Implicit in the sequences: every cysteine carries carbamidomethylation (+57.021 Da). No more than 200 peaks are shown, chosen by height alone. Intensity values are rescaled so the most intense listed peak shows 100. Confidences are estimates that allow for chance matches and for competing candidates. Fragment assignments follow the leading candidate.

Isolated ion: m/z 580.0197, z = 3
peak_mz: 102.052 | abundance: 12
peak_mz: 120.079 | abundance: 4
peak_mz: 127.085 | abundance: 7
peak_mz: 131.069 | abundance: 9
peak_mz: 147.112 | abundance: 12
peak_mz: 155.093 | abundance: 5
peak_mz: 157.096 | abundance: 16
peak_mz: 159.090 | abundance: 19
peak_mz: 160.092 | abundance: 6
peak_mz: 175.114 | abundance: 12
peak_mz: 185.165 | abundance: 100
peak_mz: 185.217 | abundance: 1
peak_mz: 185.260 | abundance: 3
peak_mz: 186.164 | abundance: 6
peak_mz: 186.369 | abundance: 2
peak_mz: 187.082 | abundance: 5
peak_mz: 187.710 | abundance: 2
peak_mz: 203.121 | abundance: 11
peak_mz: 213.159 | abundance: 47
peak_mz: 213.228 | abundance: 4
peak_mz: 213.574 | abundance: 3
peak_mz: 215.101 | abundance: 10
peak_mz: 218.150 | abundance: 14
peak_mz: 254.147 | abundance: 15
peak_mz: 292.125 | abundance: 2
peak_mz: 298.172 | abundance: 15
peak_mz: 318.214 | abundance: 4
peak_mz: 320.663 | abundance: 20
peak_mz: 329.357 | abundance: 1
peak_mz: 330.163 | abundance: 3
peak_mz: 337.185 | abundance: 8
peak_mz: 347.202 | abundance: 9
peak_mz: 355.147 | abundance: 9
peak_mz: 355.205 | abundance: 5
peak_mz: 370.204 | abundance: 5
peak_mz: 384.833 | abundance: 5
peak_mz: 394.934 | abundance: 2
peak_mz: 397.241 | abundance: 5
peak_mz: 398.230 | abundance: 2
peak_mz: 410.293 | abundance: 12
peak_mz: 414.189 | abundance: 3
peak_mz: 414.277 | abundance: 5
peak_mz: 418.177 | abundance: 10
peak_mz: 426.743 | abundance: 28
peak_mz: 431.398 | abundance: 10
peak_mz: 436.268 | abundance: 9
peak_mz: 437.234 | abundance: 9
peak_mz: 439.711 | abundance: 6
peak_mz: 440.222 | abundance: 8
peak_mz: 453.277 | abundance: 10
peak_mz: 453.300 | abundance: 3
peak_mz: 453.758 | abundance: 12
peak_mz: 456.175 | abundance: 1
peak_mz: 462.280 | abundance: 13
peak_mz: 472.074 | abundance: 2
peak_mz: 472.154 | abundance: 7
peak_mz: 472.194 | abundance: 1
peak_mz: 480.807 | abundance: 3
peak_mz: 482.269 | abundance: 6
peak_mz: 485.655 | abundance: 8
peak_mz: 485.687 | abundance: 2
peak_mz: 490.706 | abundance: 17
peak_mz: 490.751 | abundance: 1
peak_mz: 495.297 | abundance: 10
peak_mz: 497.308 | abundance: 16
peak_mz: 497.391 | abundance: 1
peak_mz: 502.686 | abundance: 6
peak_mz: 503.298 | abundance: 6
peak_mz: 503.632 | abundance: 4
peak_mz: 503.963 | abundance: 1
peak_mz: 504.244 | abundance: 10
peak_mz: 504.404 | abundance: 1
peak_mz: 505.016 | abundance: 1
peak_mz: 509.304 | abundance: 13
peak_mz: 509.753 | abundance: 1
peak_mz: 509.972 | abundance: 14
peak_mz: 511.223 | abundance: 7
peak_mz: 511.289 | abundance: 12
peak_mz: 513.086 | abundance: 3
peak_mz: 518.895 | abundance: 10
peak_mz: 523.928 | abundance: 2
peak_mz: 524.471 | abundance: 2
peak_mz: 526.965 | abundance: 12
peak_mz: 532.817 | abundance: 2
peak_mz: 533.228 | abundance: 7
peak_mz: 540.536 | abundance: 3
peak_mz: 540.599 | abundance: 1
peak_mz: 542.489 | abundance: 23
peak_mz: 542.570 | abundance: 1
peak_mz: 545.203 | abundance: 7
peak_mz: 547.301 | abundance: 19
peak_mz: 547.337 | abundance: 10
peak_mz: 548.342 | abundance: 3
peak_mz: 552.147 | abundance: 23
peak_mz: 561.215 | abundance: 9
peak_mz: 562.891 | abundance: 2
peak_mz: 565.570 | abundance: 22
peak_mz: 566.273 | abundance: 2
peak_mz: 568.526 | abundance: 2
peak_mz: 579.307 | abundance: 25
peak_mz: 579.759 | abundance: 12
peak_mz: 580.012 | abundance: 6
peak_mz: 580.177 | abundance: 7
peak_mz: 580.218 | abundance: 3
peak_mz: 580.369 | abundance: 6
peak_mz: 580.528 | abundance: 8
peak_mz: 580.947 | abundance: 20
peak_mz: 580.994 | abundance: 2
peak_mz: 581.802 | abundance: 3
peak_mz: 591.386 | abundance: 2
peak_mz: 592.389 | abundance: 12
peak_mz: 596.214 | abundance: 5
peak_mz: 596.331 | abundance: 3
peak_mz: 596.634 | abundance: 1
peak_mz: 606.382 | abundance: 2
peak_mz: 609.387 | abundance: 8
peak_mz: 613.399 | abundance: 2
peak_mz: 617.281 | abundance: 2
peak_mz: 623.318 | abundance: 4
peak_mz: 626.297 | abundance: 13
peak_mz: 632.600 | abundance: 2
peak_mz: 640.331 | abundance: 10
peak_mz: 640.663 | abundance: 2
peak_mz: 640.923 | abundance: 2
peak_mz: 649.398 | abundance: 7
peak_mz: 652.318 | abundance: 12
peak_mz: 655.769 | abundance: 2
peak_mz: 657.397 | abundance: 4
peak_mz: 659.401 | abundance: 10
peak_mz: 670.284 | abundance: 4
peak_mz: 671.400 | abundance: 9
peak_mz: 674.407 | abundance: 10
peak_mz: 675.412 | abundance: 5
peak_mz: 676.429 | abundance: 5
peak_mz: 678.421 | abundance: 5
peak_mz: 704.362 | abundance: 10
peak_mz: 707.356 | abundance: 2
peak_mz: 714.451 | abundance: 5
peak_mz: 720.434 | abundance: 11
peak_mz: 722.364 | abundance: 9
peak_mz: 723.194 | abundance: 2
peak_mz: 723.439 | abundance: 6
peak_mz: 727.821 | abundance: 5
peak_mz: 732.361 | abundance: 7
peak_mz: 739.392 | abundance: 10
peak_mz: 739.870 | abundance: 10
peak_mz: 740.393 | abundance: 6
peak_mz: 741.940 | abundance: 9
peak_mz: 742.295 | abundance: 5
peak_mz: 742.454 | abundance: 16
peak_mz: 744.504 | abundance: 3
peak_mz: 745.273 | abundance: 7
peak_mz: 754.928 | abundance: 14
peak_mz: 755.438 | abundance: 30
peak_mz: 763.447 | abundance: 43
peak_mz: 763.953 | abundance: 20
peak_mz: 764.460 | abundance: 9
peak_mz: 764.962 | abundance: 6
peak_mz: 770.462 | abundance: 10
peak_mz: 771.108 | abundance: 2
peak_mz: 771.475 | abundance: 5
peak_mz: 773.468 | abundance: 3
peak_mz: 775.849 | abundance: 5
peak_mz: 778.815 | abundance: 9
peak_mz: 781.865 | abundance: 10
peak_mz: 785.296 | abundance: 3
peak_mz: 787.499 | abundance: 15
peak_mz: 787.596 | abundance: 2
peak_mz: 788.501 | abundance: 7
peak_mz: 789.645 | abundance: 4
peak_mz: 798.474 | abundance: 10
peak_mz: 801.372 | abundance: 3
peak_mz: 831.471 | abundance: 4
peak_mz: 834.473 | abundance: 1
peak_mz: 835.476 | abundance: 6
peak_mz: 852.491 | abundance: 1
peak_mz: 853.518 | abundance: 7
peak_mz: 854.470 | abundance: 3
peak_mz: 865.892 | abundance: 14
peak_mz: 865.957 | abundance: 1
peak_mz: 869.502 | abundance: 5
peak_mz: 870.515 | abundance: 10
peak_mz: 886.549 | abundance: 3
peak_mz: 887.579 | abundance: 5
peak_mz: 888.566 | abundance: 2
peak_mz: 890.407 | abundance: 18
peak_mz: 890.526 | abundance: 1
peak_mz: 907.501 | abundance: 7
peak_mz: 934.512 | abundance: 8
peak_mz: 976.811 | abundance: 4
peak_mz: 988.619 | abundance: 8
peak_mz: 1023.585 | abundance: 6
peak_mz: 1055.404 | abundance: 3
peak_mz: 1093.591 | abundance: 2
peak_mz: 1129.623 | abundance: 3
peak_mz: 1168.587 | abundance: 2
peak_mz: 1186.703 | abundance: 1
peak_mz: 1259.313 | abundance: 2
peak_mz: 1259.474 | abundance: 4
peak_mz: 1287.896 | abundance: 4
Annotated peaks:
m/z 147.112: y1+
m/z 185.165: a2+
m/z 213.159: b2+
m/z 218.150: y2+
m/z 298.172: int. LPS
m/z 397.241: b4+
m/z 509.304: y14+++
m/z 591.386: b6-H2O+
m/z 609.387: b6+
m/z 640.331: int. PSIVNE
m/z 657.397: y6-NH3+
m/z 671.400: y12++
m/z 674.407: y6+
m/z 675.412: y6+ isotope
m/z 723.439: b7+
m/z 754.928: y14-NH3++
m/z 763.447: y14++
m/z 763.953: y14++ isotope
m/z 764.460: y14++ 2nd isotope
m/z 764.962: y14++ 3rd isotope
m/z 770.462: y7-NH3+
m/z 787.499: y7+
m/z 788.501: y7+ isotope
m/z 834.473: b8-H2O+
m/z 852.491: b8+
m/z 886.549: y8+
m/z 934.512: b9-NH3+
Putative peptide: VLPSIVNEVLK[+43.0058]SVVAK (0.60); or VLPSIVNEVLKSVVAK[+43.0058] (0.30)

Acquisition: The biological source of the sample is Homo sapiens. Conditions of this sample: strain: HepaRG; material: differentiated HepaRG cells. Digestion of the proteins employed trypsin. Spectra were acquired on 6550 iFunnel Q-TOF LC/MS.